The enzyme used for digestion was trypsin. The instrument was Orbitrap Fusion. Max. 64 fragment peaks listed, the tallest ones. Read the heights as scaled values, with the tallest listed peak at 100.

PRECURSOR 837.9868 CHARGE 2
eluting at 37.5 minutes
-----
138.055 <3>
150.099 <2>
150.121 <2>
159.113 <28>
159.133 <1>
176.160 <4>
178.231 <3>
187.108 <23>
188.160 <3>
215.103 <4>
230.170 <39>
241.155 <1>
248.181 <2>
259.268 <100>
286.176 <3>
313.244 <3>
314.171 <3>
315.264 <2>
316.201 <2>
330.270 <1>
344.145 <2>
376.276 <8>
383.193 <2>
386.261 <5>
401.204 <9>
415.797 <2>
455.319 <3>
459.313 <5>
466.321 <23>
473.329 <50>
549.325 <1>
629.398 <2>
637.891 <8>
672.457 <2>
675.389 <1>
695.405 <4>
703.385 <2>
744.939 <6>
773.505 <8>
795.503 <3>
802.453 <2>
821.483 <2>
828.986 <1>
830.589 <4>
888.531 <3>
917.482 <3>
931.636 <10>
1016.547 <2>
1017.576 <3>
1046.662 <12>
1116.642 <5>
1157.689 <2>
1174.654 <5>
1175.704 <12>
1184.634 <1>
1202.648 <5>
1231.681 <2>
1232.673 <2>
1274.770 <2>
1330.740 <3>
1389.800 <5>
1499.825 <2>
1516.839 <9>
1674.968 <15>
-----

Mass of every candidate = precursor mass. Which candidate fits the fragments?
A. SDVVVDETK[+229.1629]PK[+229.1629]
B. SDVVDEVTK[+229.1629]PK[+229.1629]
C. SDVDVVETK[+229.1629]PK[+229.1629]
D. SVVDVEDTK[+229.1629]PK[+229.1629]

D

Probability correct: 99%
Peak labels: a2 at 159.113; b2 at 187.108; int(VD) at 215.103; whole tag at 230.170; b3 at 286.176; int(VVD) at 314.171; int(DVE) at 344.145; y1 at 376.276; b4-H2O at 383.193; b4 at 401.204; y2-H2O at 455.319; int(TK[+229.1629]) at 459.313; y2 at 473.329; y7++ at 637.891; y8++ at 695.405; int(EDTK[+229.1629]) at 703.385; y9++ at 744.939; p-H2O++ at 828.986; y3 at 830.589; y4 at 931.636; y5 at 1046.662; y6-H2O at 1157.689; a9 at 1174.654; y6 at 1175.704; b9-H2O at 1184.634; b9 at 1202.648; y7 at 1274.770; y8 at 1389.800; p at 1674.968